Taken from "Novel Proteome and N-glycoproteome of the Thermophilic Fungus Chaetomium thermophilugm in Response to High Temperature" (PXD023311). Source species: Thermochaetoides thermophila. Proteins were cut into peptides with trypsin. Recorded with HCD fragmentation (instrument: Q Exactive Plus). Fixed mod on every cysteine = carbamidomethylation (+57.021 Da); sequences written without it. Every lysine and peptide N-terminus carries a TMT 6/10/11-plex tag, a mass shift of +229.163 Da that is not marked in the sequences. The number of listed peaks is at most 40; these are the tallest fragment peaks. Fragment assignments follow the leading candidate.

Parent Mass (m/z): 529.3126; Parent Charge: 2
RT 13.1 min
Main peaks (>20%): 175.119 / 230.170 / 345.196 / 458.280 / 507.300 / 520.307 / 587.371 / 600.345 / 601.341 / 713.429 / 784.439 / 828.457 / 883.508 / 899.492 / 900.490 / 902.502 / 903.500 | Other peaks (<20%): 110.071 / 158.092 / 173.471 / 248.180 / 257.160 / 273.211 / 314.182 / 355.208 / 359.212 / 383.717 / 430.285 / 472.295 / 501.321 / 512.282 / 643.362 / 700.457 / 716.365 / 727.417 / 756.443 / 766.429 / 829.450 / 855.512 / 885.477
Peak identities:
y(1)-NH3	158.092
y(1)	175.119
tag ion	230.170
y(2)-NH3	257.160
y(3)-NH3	314.182
b(1)	345.196
a(2)	430.285
b(2)	458.280
a(3)	501.321
y(5)-NH3	512.282
precursor-H2O 2+	520.307
y(6)	600.345
y(7)	713.429
b(5)	727.417
a(6)	756.443
b(6)-H2O	766.429
b(6)	784.439
a(7)	855.512
b(7)	883.508
Assignment: DLAPTGVR
ID confidence: near certain
Elemental formula: C43[13C]4H81N12[15N]O14; Calculated monoisotopic mass: 1056.6130 Da; Error: -2.3 ppm; Intensity explained: 51%; Backbone bonds with an ion: 5 of 7; From protein: Phosphoketolase-like protein (CTHT_0017250, G0S2H5); Residues: 369-376; Species: Chaetomium thermophilum; Observed mass: 1056.611 Da; Stretches of unproven order: A3-T5